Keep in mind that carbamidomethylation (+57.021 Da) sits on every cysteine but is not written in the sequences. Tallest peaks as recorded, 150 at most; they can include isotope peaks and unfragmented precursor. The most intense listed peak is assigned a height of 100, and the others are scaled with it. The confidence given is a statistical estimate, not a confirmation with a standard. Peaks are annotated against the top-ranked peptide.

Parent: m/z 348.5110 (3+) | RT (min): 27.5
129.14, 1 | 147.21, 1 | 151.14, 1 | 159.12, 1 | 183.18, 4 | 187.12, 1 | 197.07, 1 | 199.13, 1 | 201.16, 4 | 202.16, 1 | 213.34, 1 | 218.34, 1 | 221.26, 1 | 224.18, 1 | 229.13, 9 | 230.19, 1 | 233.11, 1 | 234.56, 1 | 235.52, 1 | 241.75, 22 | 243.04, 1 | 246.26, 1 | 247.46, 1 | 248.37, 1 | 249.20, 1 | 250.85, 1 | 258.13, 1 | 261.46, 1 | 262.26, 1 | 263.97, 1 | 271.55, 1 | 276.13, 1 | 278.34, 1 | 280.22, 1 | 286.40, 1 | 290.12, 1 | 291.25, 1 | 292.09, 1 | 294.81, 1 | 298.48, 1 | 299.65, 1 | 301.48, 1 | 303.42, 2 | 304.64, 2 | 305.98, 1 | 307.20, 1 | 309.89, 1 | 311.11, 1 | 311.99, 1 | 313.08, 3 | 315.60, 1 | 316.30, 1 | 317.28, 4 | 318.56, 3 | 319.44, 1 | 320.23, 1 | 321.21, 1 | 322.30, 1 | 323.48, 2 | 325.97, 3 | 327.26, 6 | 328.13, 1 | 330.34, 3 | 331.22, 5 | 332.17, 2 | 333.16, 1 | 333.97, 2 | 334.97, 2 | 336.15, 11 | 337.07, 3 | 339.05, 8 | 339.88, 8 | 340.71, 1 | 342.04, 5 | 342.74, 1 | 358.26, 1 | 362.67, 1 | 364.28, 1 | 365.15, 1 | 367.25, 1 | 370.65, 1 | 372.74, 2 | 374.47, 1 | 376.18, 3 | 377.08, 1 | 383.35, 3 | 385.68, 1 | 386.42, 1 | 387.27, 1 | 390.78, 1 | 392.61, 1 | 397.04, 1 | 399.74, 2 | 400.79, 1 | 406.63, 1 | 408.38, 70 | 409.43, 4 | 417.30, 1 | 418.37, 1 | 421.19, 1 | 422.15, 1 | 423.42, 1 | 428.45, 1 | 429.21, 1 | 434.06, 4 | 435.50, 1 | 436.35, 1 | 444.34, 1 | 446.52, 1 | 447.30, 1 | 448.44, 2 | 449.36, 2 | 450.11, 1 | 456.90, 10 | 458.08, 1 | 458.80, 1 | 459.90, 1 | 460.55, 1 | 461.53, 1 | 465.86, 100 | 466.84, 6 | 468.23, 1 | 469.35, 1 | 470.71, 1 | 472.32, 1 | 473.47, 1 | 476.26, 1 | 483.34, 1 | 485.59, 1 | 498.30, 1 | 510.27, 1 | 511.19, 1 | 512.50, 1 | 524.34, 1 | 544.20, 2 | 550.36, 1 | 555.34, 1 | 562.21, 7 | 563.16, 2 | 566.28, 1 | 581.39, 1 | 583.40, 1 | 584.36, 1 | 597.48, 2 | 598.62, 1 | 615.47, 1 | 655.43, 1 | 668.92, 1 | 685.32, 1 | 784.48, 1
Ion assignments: 383.35 is y3+ +HVK, 241.75 is y4++ +V, 597.48 is y5+ +D, 372.74 is y6++ +M(+15.99), 408.38 is y7++ +A, 465.86 is y8++ +D, 229.13 is b2+ +ID, 562.21 is b5+ +AM(+15.99)D, 331.22 is b6++ +V, 449.36 is b8++ +HV, 456.90 is y8-H2O++, 201.16 is a2+, 563.16 is b5+ isotope, 598.62 is y5+ isotope
Putative peptide: IDAM(+15.99)DVHVK
Match probability: 99%
Next best: nothing close
Modified residues: oxidation on M4
Elemental formula: C44H74N12O15S
Intensity explained: 58%
Cleavages seen: 7 of 8
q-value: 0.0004
Protein: Prolow-density lipoprotein receptor-related protein 1 (Lrp1, Q91ZX7)
Residues: 3903-3911
Species: Mus musculus
Neutral mass: 1042.511 Da
Order not shown by the fragments: H7-V8

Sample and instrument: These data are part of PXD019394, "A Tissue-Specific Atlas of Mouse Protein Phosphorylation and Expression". organism=Mus musculus. Sample conditions: run type: fraction series; material: brain; extract: whole proteome, in-gel tryptic digest; fraction: 1. Protease: trypsin. Setup: LTQ Orbitrap, CID. Low-resolution MS/MS; allow 0.5 m/z on fragment masses.